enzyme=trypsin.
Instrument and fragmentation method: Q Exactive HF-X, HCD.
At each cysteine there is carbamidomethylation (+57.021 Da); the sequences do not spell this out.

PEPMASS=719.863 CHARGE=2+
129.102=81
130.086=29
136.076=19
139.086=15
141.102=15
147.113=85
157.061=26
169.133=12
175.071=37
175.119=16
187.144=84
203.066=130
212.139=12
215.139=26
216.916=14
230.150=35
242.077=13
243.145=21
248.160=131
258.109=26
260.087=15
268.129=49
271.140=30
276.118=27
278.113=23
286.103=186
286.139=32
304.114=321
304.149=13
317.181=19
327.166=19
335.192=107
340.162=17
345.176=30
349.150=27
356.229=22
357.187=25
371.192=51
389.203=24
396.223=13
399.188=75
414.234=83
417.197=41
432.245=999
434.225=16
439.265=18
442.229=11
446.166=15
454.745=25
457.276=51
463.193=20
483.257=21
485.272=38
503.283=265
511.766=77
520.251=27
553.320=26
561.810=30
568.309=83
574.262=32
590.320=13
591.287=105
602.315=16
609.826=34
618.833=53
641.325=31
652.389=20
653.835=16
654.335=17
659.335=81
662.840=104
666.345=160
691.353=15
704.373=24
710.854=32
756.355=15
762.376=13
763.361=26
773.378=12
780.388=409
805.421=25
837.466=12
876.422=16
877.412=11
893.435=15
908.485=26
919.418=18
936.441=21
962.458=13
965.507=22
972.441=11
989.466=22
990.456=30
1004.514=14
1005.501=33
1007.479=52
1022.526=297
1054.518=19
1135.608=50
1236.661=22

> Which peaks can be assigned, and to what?
m/z 129.102: y1-H2O
m/z 130.086: y1-NH3
m/z 136.076: Imm-Y
m/z 147.113: y1
m/z 175.071: a2
m/z 187.144: internal-TL-CO
m/z 203.066: b2
m/z 215.139: internal-TL
m/z 230.150: y2-H2O
m/z 248.160: y2
m/z 268.129: internal-PST-H2O
m/z 276.118: a3
m/z 278.113: internal-NY
m/z 286.103: b3-H2O
m/z 286.139: internal-PST
m/z 304.114: b3
m/z 317.181: y3-H2O
m/z 335.192: y3
m/z 349.150: internal-NYA
m/z 356.229: internal-LK[+114.0429]
m/z 357.187: internal-K[+114.0429]N
m/z 389.203: a4
m/z 399.188: b4-H2O
m/z 414.234: y4-H2O
m/z 417.197: b4
m/z 432.245: y4
m/z 439.265: internal-TLK[+114.0429]-H2O
m/z 457.276: internal-TLK[+114.0429]
m/z 485.272: y5-H2O
m/z 503.283: y5
m/z 511.766: y8++
m/z 520.251: internal-K[+114.0429]NY
m/z 568.309: y9++
m/z 591.287: internal-K[+114.0429]NYA
m/z 609.826: y10-H2O++
m/z 618.833: y10++
m/z 641.325: b5-H2O
m/z 659.335: b5
m/z 666.345: y6
m/z 710.854: precursor-H2O++
m/z 756.355: b6-NH3
m/z 762.376: y7-H2O
m/z 763.361: y7-NH3
m/z 773.378: b6
m/z 780.388: y7
m/z 919.418: b7-NH3
m/z 936.441: b7
m/z 989.466: b8-H2O
m/z 990.456: b8-NH3
m/z 1004.514: y8-H2O
m/z 1005.501: y8-NH3
m/z 1007.479: b8
m/z 1022.526: y8
m/z 1135.608: y9
m/z 1236.661: y10

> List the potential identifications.
SDTLK[+114.0429]NYAPSTK
How sure: high

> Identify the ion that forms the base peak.
The annotation at m/z 432.245 is y4, which stands for the last 4 residues (PSTK), charge 1+.

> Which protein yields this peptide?
Mechanosensitive ion channel protein (A0A0F7ST59), residues 331 to 342.

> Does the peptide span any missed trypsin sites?
No, none.

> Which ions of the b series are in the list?
b2, b3, b4, b5, b6, b7 and b8.